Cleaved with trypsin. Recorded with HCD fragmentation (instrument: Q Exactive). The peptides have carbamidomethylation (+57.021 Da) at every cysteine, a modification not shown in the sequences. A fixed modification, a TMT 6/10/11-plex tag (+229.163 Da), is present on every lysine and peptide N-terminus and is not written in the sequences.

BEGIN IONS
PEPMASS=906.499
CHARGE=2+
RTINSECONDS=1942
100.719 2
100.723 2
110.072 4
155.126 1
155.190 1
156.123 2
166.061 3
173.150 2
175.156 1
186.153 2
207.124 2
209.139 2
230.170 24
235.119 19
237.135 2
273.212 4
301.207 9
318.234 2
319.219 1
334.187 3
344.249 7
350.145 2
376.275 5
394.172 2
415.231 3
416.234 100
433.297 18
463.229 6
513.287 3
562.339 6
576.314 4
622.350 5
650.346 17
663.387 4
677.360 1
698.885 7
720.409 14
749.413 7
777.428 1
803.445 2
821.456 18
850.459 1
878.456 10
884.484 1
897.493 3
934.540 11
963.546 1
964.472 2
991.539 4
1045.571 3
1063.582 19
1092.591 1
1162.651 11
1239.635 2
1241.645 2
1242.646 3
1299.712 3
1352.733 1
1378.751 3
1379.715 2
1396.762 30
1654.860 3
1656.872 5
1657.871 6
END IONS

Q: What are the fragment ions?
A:
376.275 y(1) +K
433.297 y(2) +G
562.339 y(3) +E
663.387 y(4) +T
720.409 y(5) +G
821.456 y(6) +T
934.540 y(7) +I
1063.582 y(8) +E
1162.651 y(9) +V
1299.712 y(10) +H
1396.762 y(11) +P
698.885 y(11)++
301.207 b(1) +A
416.234 b(2) +D
513.287 b(3) +P
650.346 b(4) +H
749.413 b(5) +V
878.456 b(6) +E
991.539 b(7) +I
1092.591 b(8) +T
803.445 y(6)-H2O
1045.571 y(8)-H2O
1378.751 y(11)-H2O
273.212 a(1)
622.350 a(4)
850.459 a(6)
963.546 a(7)
897.493 parent-H2O++
207.124 int(PH-CO)
209.139 int(HV-CO)
235.119 int(PH)
237.135 int(HV)
334.187 int(PHV)
350.145 int(DPH)
463.229 int(PHVE)
576.314 int(PHVEI)
677.360 int(PHVEIT)
110.072 H immonium
230.170 tag ion

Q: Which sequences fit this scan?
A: ADPHVEITGTEGK
Reliability: 0.99